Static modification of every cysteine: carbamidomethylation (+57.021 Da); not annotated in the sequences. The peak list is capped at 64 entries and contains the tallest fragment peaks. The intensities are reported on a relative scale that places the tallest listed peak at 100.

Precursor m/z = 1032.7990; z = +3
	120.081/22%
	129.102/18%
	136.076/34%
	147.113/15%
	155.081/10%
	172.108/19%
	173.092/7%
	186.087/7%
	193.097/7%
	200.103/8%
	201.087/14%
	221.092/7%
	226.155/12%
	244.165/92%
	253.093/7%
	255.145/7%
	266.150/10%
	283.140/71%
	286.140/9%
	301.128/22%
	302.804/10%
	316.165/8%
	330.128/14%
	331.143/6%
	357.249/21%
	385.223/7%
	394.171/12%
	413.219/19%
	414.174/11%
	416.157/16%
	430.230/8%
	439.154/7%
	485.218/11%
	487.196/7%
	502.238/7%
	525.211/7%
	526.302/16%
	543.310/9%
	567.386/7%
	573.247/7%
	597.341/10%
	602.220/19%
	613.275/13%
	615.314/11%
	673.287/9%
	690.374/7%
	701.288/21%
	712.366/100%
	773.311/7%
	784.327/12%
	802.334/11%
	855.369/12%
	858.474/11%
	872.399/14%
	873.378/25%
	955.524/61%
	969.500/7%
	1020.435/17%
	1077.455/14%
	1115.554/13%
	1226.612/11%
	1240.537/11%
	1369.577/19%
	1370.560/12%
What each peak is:
147.113,y(1)+ +K
244.165,y(2)+ +P
430.230,y(4)+ +AD
543.310,y(5)+ +I
690.374,y(6)+ +F
858.474,y(8)+ +PA
955.524,y(9)+ +P
1115.554,y(10)+ +C
301.128,b(2)+ +YH
416.157,b(3)+ +D
487.196,b(4)+ +A
602.220,b(5)+ +D
701.288,b(6)+ +V
802.334,b(7)+ +T
873.378,b(8)+ +A
1020.435,b(9)+ +F
1077.455,b(10)+ +G
1240.537,b(11)+ +Y
1369.577,b(12)+ +E
129.102,y(1)-H2O+
226.155,y(2)-H2O+
784.327,b(7)-H2O+
855.369,b(8)-H2O+
155.081,internal PG
172.108,internal AQ-CO
173.092,internal TA
186.087,internal GQ
193.097,internal GY-CO
200.103,internal AQ
221.092,internal GY
253.093,internal HD
266.150,internal PPA
283.140,internal PGQ
286.140,internal ADV
316.165,internal PAF
331.143,internal QMA
413.219,internal PPAF
439.154,internal HDAD
485.218,internal PGQMA
526.302,internal PPAFI
597.341,internal PPAFIA
613.275,internal PGQMAQ
615.314,internal PAFIAD
120.081,imm F
136.076,imm Y
Top hit: YHDADVTAFGYEPGQMAQCPPAFIADPK (near certain)
Mods: only the fixed ones
Chemical formula: C139H198N34O43S2
Theoretical neutral mass: 3095.3793 Da
Error: -1.3 ppm
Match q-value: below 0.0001
Organism: Proteus mirabilis

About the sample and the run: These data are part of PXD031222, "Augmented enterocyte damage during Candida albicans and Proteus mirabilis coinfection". The study's record names Candida albicans and Proteus mirabilis HI4320. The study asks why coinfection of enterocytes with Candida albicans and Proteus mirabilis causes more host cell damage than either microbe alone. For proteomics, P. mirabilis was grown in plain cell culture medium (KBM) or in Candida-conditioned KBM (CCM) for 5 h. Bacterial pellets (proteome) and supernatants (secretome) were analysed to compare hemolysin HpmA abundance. The digesting enzyme was trypsin. The instrument in this experiment was Q Exactive HF.